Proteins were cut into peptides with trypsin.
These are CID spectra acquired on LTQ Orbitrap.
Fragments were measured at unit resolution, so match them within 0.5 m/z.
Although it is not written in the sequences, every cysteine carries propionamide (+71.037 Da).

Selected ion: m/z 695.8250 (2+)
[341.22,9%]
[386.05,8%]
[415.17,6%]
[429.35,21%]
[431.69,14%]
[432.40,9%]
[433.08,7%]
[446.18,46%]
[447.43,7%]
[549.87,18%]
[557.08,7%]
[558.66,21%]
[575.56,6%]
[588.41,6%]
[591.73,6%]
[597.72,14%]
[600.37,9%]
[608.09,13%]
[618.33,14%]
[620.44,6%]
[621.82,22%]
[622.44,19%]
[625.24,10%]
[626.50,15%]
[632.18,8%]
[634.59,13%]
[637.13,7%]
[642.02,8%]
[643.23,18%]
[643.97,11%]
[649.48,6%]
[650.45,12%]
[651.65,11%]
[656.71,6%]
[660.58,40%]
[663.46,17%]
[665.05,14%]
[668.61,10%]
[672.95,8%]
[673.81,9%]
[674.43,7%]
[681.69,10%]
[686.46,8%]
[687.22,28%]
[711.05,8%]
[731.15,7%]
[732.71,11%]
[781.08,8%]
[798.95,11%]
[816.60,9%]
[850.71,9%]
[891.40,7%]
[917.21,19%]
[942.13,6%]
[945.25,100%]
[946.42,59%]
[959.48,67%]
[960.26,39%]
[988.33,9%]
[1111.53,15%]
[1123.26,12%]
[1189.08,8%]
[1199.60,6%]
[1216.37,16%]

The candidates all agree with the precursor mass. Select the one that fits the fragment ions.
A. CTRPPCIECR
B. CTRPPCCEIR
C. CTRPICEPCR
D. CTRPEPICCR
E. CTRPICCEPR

C, CTRPICEPCR.

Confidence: 99%
Peak assignments: 945.25 [b7], 959.48 [y7], 946.42 [b7 isotope], 446.18 [y3], 1216.37 [y9 or b9], 431.69 [y6++], 625.24 [b5-NH3], 642.02 [b5], 731.15 [y5-H2O], 557.08 [y4-H2O], 415.17 [b3-NH3]